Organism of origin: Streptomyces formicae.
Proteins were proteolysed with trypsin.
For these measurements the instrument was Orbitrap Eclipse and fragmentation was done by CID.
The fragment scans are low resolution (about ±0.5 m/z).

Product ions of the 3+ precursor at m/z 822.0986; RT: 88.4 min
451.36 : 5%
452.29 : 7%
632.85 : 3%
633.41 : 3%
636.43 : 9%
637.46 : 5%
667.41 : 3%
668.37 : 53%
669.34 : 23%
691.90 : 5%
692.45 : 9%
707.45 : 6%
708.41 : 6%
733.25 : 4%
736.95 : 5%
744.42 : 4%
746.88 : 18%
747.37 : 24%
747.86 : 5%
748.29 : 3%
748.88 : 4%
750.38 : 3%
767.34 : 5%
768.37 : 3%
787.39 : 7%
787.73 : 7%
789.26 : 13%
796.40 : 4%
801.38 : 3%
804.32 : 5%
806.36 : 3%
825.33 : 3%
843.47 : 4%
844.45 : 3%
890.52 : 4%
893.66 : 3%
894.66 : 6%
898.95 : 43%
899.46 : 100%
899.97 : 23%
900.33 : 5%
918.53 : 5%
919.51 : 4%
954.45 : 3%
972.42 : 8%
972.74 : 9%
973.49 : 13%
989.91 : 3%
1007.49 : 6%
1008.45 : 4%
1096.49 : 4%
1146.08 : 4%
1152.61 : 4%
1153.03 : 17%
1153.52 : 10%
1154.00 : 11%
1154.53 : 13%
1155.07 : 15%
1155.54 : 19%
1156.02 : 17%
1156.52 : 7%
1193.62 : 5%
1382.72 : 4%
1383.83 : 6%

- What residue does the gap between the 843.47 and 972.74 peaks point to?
  Measured gap 129.27 versus residue mass 129.04: a match to glutamate (E).

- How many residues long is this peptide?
  It contains 18 residues.

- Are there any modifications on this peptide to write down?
  Yes. To be listed: a TMTpro tag on the N-terminus.

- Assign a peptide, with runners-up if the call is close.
  (+304.21)-FTDVPERDLDEVWAVNVR 99%

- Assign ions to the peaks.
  {"899.46": "y15^2", "668.37": "b3", "747.37": "b10^2", "669.34": "b3 isotope", "972.74": "y8", "452.29": "b1", "767.34": "b4", "744.42": "y6", "843.47": "y7"}

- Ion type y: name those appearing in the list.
  y6, y7, y8 and y15.